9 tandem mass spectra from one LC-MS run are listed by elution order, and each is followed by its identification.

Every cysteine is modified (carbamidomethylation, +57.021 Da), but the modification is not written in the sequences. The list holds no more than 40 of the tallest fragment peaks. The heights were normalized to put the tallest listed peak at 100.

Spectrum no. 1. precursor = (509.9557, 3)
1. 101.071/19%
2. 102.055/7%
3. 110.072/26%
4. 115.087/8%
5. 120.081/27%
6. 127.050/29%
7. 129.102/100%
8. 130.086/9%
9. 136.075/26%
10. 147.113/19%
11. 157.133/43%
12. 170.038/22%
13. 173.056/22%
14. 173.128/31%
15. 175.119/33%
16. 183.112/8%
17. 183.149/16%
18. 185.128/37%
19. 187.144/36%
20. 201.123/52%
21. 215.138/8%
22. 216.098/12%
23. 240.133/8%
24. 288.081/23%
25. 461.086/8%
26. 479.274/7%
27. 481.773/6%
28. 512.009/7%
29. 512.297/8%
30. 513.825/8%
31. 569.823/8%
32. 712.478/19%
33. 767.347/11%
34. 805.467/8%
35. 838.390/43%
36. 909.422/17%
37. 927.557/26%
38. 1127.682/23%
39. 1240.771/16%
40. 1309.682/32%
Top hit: GDDLTVTNPKRIAK (near certain)
Molecular formula: C65H114N20O22
Precursor mass error: +2.4 ppm
Cleavages seen: 7 of 13
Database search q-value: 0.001
Assigned peaks:
- y1 +K, 147.113
- y6, 712.478
- y8 +TN, 927.557
- y9^2 +V, 513.825
- y10 +T, 1127.682
- y11 +L, 1240.771
- b2 +GD, 173.056
- b3 +D, 288.081
- y1-H2O, 129.102
- y1-NH3, 130.086
- y2-NH3, 201.123

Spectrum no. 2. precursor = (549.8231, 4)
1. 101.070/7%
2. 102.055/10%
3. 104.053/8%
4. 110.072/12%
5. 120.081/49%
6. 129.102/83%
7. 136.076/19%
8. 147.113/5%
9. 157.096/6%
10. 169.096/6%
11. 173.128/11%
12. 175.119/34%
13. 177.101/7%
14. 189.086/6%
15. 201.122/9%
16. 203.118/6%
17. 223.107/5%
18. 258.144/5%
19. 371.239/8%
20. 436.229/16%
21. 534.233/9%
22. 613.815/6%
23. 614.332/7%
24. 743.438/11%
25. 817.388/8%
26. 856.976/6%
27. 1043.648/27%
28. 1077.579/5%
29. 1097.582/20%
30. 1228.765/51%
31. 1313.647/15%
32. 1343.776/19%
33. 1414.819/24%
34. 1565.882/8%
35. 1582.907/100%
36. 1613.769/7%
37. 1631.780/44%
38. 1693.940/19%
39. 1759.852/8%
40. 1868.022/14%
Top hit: KTVGVEPAADGKGVVVVMKRR (very likely)
Molecular formula: C95H170N30O27S
Precursor mass error: +2.8 ppm
Cleavages seen: 8 of 20
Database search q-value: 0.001
Assigned peaks:
- y1 +R, 175.119
- y9, 1043.648
- y11 +GK, 1228.765
- y12 +D, 1343.776
- y13 +A, 1414.819
- y14^2 +A, 743.438
- y15 +P, 1582.907
- y18 +GVE, 1868.022
- y15-NH3, 1565.882
- y16-H2O, 1693.940
- int. VG-CO, 129.102
- int. VG, 157.096
- int. PA, 169.096
- int. TV-CO, 173.128
- int. TV, 201.122
- int. TVG, 258.144
- Imm-E, 102.055
- Imm-M, 104.053

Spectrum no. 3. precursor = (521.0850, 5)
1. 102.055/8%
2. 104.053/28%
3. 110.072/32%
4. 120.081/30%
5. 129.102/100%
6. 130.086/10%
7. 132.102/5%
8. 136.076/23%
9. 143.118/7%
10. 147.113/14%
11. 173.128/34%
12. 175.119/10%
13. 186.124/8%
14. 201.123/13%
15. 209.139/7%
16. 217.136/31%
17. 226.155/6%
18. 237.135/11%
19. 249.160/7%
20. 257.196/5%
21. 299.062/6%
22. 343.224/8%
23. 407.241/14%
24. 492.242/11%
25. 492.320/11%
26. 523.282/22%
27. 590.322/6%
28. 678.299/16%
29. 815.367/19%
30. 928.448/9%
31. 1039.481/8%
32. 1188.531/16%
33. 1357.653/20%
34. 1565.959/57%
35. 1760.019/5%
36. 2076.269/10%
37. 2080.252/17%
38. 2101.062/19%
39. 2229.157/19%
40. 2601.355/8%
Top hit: MLKKPKFELGKLMELHGEGGSSGK (very likely)
Molecular formula: C115H193N31O33S2
Precursor mass error: +2.6 ppm
Cleavages seen: 8 of 23
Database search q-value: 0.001
Assigned peaks:
- y1 +K, 147.113
- y6, 492.242
- y8 +GE, 678.299
- y9 +H, 815.367
- y10 +L, 928.448
- y12 +ME, 1188.531
- y20, 2101.062
- y21 +K, 2229.157
- y1-H2O, 129.102
- y1-NH3, 130.086
- y2-H2O, 186.124
- y11-H2O, 1039.481
- a2, 217.136
- Imm-E, 102.055
- Imm-M, 104.053
- Imm-H, 110.072
- Imm-F, 120.081

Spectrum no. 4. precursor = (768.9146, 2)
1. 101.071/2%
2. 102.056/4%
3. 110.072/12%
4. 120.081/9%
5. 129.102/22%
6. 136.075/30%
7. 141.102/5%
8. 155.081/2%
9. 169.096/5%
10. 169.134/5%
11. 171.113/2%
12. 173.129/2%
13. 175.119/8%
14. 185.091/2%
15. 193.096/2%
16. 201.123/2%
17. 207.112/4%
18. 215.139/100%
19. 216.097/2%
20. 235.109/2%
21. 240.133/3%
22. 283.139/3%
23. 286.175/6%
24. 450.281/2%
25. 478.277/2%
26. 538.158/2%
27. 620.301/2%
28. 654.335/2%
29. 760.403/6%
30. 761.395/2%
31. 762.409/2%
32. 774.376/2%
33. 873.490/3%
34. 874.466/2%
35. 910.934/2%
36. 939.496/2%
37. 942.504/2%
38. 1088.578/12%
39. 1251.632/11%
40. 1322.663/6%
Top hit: ILNHPGQISAGYAPV (very likely)
Molecular formula: C70H109N19O20
Precursor mass error: +3.3 ppm
Cleavages seen: 6 of 14
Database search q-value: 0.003
Assigned peaks:
- y2 +PV, 215.139
- y3 +A, 286.175
- b4, 478.277
- b7 +PGQ, 760.403
- b8 +I, 873.490
- b11 +SAG, 1088.578
- b12 +Y, 1251.632
- b13 +A, 1322.663
- b9-H2O, 942.504
- a4, 450.281
- int. AP-CO, 141.102
- int. PG, 155.081
- int. AP, 169.096
- int. IS-CO, 173.129
- int. IS, 201.123
- int. YA-CO, 207.112
- int. SAG, 216.097
- int. YA, 235.109
- int. PGQ, 283.139
- Imm-Q, 101.071
- Imm-H, 110.072
- Imm-Y, 136.075

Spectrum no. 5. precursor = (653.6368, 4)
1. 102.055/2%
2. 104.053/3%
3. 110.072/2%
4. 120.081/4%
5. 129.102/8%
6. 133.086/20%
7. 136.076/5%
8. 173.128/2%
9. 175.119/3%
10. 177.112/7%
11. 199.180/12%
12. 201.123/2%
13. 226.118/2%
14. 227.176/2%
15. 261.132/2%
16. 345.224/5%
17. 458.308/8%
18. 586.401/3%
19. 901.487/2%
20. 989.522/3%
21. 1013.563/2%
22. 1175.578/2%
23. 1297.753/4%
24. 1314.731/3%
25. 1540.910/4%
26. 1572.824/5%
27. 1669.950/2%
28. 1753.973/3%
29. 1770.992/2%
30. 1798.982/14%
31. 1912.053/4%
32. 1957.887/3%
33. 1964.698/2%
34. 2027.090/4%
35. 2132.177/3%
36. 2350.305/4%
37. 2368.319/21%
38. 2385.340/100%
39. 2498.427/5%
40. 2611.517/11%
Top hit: IIPRHLQLAIRNDEELNKLLGR (near certain)
Molecular formula: C115H199N37O32
Precursor mass error: +3.8 ppm
Cleavages seen: 12 of 21
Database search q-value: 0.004
Assigned peaks:
- y1 +R, 175.119
- y3 +LG, 345.224
- y4 +L, 458.308
- y5 +K, 586.401
- y15, 1753.973
- y18 +HLQ, 2132.177
- y20 +PR, 2385.340
- y21 +I, 2498.427
- b2 +II, 227.176
- b13, 1540.910
- b14 +E, 1669.950
- b15 +E, 1798.982
- b16 +L, 1912.053
- b17^2 +N, 1013.563
- y20-NH3, 2368.319
- a2, 199.180
- a15, 1770.992
- precursor, 2611.517
- Imm-E, 102.055
- Imm-H, 110.072

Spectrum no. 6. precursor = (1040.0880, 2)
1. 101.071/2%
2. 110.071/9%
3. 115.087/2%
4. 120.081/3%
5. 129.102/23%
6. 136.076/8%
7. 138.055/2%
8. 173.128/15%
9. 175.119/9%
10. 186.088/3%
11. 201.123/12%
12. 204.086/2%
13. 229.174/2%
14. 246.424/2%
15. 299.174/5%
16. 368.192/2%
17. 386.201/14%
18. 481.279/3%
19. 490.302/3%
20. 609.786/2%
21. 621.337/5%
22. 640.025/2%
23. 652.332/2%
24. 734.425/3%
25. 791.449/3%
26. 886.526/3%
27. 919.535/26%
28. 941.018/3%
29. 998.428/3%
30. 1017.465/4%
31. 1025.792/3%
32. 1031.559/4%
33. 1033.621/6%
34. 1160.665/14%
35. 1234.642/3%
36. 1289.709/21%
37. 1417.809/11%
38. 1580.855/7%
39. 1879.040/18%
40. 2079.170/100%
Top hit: TVGQLYKEQLAKLM[+15.9949]ATLR (very likely)
Molecular formula: C92H159N25O27S
Precursor mass error: +2.7 ppm
Cleavages seen: 8 of 17
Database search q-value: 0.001
Assigned peaks:
- y1 +R, 175.119
- y8, 919.535
- y10 +QL, 1160.665
- y11 +E, 1289.709
- y12 +K, 1417.809
- y13 +Y, 1580.855
- y16 +GQL, 1879.040
- b2 +TV, 201.123
- b4 +GQ, 386.201
- b4-H2O, 368.192
- b5-H2O, 481.279
- a2, 173.128
- precursor-NH3^2, 1031.559
- int. GQ, 186.088
- Imm-Q, 101.071
- Imm-Y, 136.076

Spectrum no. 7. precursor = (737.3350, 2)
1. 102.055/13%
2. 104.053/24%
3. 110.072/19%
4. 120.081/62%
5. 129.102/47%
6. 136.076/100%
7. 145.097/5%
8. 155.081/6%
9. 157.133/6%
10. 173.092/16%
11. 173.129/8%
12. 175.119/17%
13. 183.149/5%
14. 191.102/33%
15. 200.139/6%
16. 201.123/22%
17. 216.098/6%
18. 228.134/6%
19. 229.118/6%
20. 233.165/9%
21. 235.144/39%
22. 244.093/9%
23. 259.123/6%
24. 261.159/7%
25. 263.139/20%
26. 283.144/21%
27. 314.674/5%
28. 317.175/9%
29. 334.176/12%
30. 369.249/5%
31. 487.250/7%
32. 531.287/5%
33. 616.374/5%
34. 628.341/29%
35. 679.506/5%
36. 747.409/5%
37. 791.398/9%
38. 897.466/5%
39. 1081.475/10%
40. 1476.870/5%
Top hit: YVALDFENEMATA (very likely)
Molecular formula: C65H96N14O23S
Precursor mass error: +4.1 ppm
Cleavages seen: 4 of 12
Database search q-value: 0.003
Assigned peaks:
- y2 +TA, 191.102
- b2 +YV, 263.139
- b3 +A, 334.176
- b9, 1081.475
- y2-H2O, 173.092
- a2, 235.144
- int. LD-CO, 201.123
- int. EN-CO, 216.098
- int. LD, 229.118
- int. EN, 244.093
- Imm-E, 102.055
- Imm-M, 104.053
- Imm-F, 120.081
- Imm-Y, 136.076

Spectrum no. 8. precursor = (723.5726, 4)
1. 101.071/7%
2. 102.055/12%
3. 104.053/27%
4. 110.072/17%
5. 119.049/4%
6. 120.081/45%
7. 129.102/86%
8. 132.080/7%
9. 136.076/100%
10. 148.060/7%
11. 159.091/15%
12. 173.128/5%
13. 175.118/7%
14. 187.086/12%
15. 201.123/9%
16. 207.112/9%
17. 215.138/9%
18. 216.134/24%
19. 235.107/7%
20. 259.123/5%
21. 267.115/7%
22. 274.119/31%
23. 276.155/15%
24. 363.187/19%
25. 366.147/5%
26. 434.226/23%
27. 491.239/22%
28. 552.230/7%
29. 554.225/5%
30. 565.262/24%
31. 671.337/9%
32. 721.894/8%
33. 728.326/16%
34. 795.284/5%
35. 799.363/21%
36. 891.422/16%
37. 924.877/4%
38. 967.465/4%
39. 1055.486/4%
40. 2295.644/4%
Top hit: SWYDNEYGYSNRVVDLMAYMASKE (very likely)
Molecular formula: C128H183N31O42S2
Precursor mass error: +1.2 ppm
Cleavages seen: 10 of 23
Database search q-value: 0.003
Assigned peaks:
- y1 +E, 148.060
- y2 +K, 276.155
- y3 +S, 363.187
- y4 +A, 434.226
- y5 +M, 565.262
- y6 +Y, 728.326
- y7 +A, 799.363
- y17^2, 967.465
- b2 +SW, 274.119
- b6, 795.284
- int. AY-CO, 207.112
- int. SK, 216.134
- int. AY, 235.107
- int. MAY, 366.147
- Imm-E, 102.055
- Imm-M, 104.053
- Imm-Y, 136.076
- Imm-W, 159.091

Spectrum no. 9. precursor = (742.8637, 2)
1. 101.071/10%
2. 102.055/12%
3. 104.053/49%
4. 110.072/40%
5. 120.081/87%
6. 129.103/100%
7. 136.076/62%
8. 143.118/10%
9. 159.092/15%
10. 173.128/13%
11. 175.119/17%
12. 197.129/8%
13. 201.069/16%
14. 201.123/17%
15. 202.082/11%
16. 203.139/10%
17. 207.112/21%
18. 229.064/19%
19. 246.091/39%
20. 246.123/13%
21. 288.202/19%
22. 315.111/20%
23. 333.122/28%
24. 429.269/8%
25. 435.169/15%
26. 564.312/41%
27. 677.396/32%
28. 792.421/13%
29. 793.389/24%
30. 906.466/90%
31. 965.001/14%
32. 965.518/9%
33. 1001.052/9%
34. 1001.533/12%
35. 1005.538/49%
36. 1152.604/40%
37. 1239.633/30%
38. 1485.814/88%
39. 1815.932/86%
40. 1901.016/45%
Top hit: MNSFVNDIFERI (near certain)
Molecular formula: C66H101N17O20S
Precursor mass error: -0.1 ppm
Cleavages seen: 8 of 11
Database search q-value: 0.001
Assigned peaks:
- y2 +RI, 288.202
- y4 +FE, 564.312
- y5 +I, 677.396
- y6 +D, 792.421
- y7 +N, 906.466
- y8 +V, 1005.538
- y9 +F, 1152.604
- y10 +S, 1239.633
- b2 +MN, 246.091
- b3 +S, 333.122
- b2-NH3, 229.064
- b3-H2O, 315.111
- int. NS, 202.082
- Imm-E, 102.055
- Imm-M, 104.053
- Imm-F, 120.081

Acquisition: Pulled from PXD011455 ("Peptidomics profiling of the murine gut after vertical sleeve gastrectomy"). Taxon: Mus musculus. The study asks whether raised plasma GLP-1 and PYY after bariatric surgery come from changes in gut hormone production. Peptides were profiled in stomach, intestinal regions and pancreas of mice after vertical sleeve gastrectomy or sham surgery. The sample: extract: 80% acetonitrile supernatant, HLB solid phase extraction, reduced and alkylated peptides. Protease treatment was omitted before the peptides were measured. Instrument = Q Exactive.